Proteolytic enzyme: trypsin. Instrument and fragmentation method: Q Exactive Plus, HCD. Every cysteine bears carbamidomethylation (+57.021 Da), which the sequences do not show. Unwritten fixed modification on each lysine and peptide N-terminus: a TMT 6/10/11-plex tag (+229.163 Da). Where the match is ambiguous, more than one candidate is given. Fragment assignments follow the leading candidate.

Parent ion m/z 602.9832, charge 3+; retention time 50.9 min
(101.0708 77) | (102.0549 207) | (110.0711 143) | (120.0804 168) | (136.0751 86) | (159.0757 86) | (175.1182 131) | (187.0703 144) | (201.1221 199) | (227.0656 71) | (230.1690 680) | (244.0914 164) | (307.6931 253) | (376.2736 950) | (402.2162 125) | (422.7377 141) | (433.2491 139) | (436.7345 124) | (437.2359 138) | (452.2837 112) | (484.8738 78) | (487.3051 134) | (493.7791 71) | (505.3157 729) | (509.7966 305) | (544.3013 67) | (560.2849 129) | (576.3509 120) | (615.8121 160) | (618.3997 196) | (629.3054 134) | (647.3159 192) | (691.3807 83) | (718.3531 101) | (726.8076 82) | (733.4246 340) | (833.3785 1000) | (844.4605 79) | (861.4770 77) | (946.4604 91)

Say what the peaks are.
101.0708: immonium Q, 102.0549: immonium E, 159.0757: internal TG, 187.0703: internal AD, 230.1690: tag ion, 244.0914: internal QD, 376.2736: y1+, 402.2162: b2+, 487.3051: y2-H2O+, 505.3157: y2+, 560.2849: b4+, 618.3997: y3+, 629.3054: b5-H2O+, 647.3159: b5+, 718.3531: b6+, 733.4246: y4+, 833.3785: b7+, 844.4605: y5-NH3+, 861.4770: y5+, 946.4604: b8+

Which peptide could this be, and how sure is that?
- GDTGSADIQDLEK	firm, 99%

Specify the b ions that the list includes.
b2, b4, b5, b6, b7 and b8.

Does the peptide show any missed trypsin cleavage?
Missed sites: 0.

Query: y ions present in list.
y1, y2, y3, y4 and y5.